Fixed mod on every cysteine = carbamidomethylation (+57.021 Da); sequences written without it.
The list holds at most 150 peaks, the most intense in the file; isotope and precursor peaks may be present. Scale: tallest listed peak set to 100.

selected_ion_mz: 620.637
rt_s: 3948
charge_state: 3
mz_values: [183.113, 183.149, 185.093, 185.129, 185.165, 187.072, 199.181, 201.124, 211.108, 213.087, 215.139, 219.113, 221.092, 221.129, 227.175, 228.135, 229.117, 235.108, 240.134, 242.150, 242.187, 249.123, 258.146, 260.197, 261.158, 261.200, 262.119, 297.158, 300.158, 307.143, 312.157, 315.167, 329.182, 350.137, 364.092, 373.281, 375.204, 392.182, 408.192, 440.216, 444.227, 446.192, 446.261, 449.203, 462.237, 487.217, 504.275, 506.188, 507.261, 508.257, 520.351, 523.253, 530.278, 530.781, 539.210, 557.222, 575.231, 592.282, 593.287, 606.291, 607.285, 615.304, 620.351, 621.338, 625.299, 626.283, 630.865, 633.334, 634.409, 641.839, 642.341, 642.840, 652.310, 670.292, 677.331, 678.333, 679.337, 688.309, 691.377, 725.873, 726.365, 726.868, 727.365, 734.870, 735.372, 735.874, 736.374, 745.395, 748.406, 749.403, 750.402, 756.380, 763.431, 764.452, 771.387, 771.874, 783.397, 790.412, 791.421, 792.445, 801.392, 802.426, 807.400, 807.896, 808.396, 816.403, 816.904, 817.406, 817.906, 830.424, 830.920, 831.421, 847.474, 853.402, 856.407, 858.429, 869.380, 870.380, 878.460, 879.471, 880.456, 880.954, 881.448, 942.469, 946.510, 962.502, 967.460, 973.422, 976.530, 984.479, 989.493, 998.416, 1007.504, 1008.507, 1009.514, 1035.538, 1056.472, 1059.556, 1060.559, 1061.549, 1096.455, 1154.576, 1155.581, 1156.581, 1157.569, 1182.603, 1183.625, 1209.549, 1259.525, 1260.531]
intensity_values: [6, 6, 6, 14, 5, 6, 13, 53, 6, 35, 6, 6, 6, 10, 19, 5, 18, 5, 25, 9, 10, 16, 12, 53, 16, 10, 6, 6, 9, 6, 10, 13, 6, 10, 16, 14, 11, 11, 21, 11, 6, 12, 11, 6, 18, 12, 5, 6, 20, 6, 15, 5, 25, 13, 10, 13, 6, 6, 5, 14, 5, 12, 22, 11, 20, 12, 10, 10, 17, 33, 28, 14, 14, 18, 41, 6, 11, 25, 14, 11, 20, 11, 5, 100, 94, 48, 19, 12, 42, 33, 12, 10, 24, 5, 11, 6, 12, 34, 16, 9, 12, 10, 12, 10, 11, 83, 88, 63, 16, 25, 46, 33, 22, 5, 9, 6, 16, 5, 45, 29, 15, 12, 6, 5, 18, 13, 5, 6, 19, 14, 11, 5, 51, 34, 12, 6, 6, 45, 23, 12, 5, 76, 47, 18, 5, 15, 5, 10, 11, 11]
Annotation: 201.124 -> a2, 211.108 -> b2-H2O, 229.117 -> b2, 242.187 -> y2-H2O, 260.197 -> y2, 261.200 -> y2 13C, 297.158 -> GEK-H2O internal, 315.167 -> GEK internal, 350.137 -> YGE internal, 373.281 -> y3, 375.204 -> NFI internal, 392.182 -> b3, 449.203 -> b4, 462.237 -> GEKF internal, 506.188 -> DENF internal, 520.351 -> y4, 641.839 -> y10^2, 642.341 -> y10^2 13C, 642.840 -> y10^2 13C2, 734.870 -> y12^2, 735.372 -> y12^2 13C, 735.874 -> y12^2 13C2, 736.374 -> y12^2 13C3, 763.431 -> y6, 807.400 -> y13-H2O^2, 807.896 -> y13-H2O^2 13C, 808.396 -> y13-H2O^2 13C2, 816.403 -> y13^2, 816.904 -> y13^2 13C, 817.406 -> y13^2 13C2, 817.906 -> y13^2 13C3, 853.402 -> b7, 878.460 -> y7, 879.471 -> y7 13C, 989.493 -> y8-H2O, 1007.504 -> y8, 1008.507 -> y8 13C, 1009.514 -> y8 13C2, 1154.576 -> y9, 1155.581 -> y9 13C, 1156.581 -> y9 13C2
Top candidate: S[Formyl]IYGEKFEDENFILK (prob. 45%); alternatively [Formyl]-SIYGEKFEDENFILK (prob. 40%)
Protein's organism: Homo sapiens | Neutral mass: 1858.889 Da

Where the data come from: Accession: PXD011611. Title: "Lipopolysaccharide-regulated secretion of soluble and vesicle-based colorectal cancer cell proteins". Taxon: Homo sapiens. Sample conditions: health: colorectal cancer. Enzyme: trypsin. Measured on Q Exactive (HCD).